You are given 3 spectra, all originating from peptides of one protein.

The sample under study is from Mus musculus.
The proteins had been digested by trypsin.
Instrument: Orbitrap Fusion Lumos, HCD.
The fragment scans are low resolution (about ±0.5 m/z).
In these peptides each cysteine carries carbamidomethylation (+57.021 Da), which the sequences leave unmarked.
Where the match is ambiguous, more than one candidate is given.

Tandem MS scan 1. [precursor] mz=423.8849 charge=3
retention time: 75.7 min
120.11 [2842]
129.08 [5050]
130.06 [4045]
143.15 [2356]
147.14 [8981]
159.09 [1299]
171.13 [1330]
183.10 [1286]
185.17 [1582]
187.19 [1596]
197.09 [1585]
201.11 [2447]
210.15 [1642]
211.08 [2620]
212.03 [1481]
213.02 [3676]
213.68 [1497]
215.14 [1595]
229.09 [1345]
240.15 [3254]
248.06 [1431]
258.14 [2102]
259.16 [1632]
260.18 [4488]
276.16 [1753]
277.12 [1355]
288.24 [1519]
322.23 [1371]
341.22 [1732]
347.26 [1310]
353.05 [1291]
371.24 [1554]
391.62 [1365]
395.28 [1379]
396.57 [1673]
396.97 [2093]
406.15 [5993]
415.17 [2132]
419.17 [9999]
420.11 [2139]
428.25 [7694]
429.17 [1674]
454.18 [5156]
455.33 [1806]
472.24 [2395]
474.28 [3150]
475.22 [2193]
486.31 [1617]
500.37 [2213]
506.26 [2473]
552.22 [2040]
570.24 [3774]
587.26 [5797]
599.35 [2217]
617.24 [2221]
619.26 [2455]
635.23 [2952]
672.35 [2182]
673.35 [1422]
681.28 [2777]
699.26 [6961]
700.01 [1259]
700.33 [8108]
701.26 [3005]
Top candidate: EKTLVEM[+15.9949]FEK - 99%
Matched peaks: 120.11 = immonium F, 129.08 = y1-H2O, 147.14 = y1, 240.15 = b2-H2O, 258.14 = b2, 276.16 = y2, 472.24 = b4, 552.22 = y4-H2O, 570.24 = y4, 699.26 = y5, 700.33 = b6, 701.26 = b6 13C

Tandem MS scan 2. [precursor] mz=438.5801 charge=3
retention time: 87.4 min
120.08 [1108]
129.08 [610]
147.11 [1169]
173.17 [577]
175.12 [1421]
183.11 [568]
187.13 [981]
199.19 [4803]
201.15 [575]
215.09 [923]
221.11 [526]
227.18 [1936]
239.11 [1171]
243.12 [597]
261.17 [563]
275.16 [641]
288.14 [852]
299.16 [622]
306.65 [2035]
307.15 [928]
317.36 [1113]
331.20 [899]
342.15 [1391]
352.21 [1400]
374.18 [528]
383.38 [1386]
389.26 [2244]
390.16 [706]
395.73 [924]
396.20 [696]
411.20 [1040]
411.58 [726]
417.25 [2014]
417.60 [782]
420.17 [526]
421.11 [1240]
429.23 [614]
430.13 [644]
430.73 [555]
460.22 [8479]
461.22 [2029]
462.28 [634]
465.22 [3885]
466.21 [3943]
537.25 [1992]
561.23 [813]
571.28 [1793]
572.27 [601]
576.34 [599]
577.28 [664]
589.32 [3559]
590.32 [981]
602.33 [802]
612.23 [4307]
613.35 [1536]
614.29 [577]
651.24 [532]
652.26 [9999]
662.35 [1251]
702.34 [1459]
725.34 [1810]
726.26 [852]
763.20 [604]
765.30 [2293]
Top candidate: THLLM[+15.9949]LEATIR - 99%
Matched peaks: 120.08 = b2 2+, 175.12 = y1, 221.11 = b2-H2O, 239.11 = b2, 288.14 = y2, 306.65 = b5 2+, 352.21 = b3, 389.26 = y3, 390.16 = y3 13C, 460.22 = y4, 461.22 = y4 13C, 465.22 = b4, 561.23 = b10-H2O 2+, 571.28 = y5-H2O, 589.32 = y5, 590.32 = y5 13C, 612.23 = b5, 613.35 = b5 13C, 702.34 = y6, 725.34 = b6, 726.26 = b6 13C

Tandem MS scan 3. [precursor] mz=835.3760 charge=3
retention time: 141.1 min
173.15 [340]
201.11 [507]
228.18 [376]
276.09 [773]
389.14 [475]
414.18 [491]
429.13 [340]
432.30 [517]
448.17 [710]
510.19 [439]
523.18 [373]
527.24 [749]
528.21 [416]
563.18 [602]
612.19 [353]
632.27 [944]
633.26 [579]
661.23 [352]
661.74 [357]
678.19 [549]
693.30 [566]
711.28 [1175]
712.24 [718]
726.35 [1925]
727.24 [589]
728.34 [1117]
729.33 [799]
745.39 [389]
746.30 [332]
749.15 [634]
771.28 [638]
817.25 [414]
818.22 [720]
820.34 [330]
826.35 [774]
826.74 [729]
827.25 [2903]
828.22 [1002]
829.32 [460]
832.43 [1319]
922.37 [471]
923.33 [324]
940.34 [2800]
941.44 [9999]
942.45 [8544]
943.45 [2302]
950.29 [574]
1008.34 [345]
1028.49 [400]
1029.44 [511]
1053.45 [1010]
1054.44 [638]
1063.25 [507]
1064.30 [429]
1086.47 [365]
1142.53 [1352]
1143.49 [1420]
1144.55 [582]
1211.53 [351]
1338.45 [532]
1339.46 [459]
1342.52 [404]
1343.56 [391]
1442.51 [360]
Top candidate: M[+15.9949]ICQEANSLCDLILTYDGESR - 99%
Matched peaks: 414.18 = y7 2+, 448.17 = y4, 527.24 = y9 2+, 563.18 = y5, 612.19 = b10 2+, 632.27 = y11-H2O 2+, 678.19 = b5, 726.35 = b12 2+ or y6, 749.15 = b6, 827.25 = y7, 828.22 = y7 13C, 940.34 = y8, 950.29 = b8, 1053.45 = y9, 1054.44 = y9 13C, 1063.25 = b9, 1064.30 = b9 13C, 1338.45 = b11, 1339.46 = b11 13C

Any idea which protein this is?
Steroid 17-alpha-hydroxylase/17,20 lyase (Cyp17a1, P27786).

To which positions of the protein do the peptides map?
MICQEANSLCDLILTYDGESR (144-164), EKTLVEMFEK (239-248), THLLMLEATIR (347-357).

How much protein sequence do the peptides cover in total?
Covered: 42 of 507 residues = 8%.